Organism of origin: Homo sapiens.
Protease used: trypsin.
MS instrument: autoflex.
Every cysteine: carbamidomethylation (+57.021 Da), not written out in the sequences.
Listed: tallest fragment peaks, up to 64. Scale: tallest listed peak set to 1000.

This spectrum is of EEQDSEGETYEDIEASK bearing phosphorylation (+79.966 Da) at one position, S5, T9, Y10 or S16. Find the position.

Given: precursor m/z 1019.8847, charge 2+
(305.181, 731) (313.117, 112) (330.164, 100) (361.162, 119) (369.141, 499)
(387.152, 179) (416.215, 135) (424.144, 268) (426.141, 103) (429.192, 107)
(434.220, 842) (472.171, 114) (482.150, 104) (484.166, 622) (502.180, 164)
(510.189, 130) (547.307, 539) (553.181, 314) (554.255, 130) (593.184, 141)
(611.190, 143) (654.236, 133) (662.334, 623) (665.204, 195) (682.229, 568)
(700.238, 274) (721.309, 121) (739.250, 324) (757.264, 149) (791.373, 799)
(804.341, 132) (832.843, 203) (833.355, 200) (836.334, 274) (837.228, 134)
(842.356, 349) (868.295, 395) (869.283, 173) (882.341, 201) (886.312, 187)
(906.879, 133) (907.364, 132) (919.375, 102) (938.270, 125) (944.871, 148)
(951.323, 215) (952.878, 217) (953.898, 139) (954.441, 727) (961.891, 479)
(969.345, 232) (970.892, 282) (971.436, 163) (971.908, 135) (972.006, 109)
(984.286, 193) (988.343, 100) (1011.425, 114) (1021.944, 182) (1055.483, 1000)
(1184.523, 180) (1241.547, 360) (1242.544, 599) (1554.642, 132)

Answer: S5 (EEQDS[+79.9663]EGETYEDIEASK). For b8 at 984.286, y9 at 1055.483 and y11 at 1241.547, S5 gives a match and placement on T9 gives none. Looking at y8 at 954.441, y9 at 1055.483 and y11 at 1241.547, the match is with S5, not with Y10. The signal assigned to y4 at 434.220, y7 at 791.373 and y9 at 1055.483 is compatible with S5 and not with S16.

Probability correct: 0.99
Fragment assignments:
305.181 y3
369.141 b3-H2O
387.152 b3
416.215 y4-H2O
434.220 y4
484.166 b4-H2O
502.180 b4
547.307 y5
662.334 y6
700.238 b6-H3PO4
757.264 b7-H3PO4
791.373 y7
837.228 b7-H2O
882.341 y15-NH3^2+
886.312 b8-H3PO4
954.441 y8
970.892 p-H3PO4^2+
984.286 b8
1055.483 y9
1184.523 y10
1241.547 y11
1554.642 y14-H3PO4